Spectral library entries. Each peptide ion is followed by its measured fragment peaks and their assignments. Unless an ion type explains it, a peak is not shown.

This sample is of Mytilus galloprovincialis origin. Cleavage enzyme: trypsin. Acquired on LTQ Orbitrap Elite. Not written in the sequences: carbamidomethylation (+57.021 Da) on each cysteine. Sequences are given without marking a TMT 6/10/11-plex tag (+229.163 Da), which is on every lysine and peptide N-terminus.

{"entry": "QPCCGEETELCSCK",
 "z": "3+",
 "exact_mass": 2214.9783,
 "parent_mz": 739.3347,
 "peak_list": {"102.05": [174, "immonium E"],"133.04": [250, "immonium C(cam)"],"230.17": [1000, "cleaved tag"],"330.23": [249, "a1"],"347.10": [103, "internal-CGE"],"358.23": [728, "b1"],"376.28": [527, "y1"],"536.31": [315, "y2"],"615.31": [372, "b3"],"623.34": [646, "y3"],"747.35": [144, "a4"],"775.34": [167, "b4"],"783.37": [453, "y4"],"832.36": [225, "b5"],"896.45": [194, "y5"],"933.41": [115, "a6"],"961.41": [364, "b6"],"1320.55": [136, "b9"]}}
Probability: 99%

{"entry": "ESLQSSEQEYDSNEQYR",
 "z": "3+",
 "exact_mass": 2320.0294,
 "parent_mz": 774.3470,
 "peak_list": {"101.07": [186, "immonium Q"],"102.05": [155, "immonium E"],"136.07": [465, "immonium Y"],"147.08": [56, "internal-SS-CO"],"157.06": [52, "internal-SS-H2O"],"158.09": [63, "y1-NH3"],"175.07": [43, "internal-SS"],"175.12": [249, "y1"],"189.09": [79, "internal-SE-CO"],"199.07": [84, "internal-SE-H2O"],"202.08": [55, "internal-SN"],"203.07": [43, "internal-DS"],"216.10": [41, "internal-QS"],"217.08": [81, "internal-SE"],"230.11": [33, "internal-EQ-CO"],"230.17": [123, "cleaved tag"],"240.10": [205, "internal-EQ-H2O"],"244.09": [47, "internal-NE"],"258.11": [129, "internal-EQ"],"279.10": [61, "internal-YD"],"321.15": [123, "y2-NH3"],"331.12": [60, "internal-SNE"],"331.22": [59, "a1"],"338.18": [122, "y2"],"359.21": [205, "b1"],"418.25": [63, "a2"],"428.23": [59, "b2-H2O"],"446.15": [32, "internal-DSNE"],"446.24": [739, "b2"],"449.21": [45, "y3-NH3"],"466.24": [157, "y3"],"531.33": [245, "a3"],"541.31": [69, "b3-H2O"],"559.33": [1000, "b3"],"577.27": [36, "y4-H2O"],"595.28": [97, "y4"],"659.39": [198, "a4"],"687.38": [789, "b4"],"692.30": [56, "y5-NH3"],"709.32": [101, "y5"],"756.40": [178, "b5-H2O"],"779.33": [42, "y6-NH3"],"796.35": [668, "y6"],"833.45": [139, "a6"],"843.44": [223, "b6-H2O"],"861.45": [209, "b6"],"894.36": [57, "y7-NH3"],"911.38": [464, "y7"],"962.49": [195, "a7"],"972.48": [37, "b7-H2O"],"990.49": [271, "b7"],"1074.44": [439, "y8"],"1118.55": [87, "b8"],"1185.47": [45, "y9-H2O"],"1186.45": [31, "y9-NH3"],"1203.49": [198, "y9"],"1247.58": [91, "b9"],"1331.53": [100, "y10"]}}
Probability: 99%

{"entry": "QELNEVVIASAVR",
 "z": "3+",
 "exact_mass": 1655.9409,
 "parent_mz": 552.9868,
 "peak_list": {"102.05": [238, "immonium E"],"158.09": [88, "y1-NH3"],"175.12": [419, "y1"],"230.17": [874, "cleaved tag"],"257.16": [243, "y2-NH3"],"358.23": [274, "b1"],"432.26": [213, "y4"],"487.27": [870, "b2"],"503.29": [665, "y5"],"572.36": [162, "a3"],"600.35": [558, "b3"],"616.38": [721, "y6"],"714.40": [875, "b4"],"715.45": [722, "y7"],"814.51": [163, "y8"],"815.44": [326, "a5"],"843.44": [1000, "b5"],"942.51": [208, "b6"]}}
Probability: 99%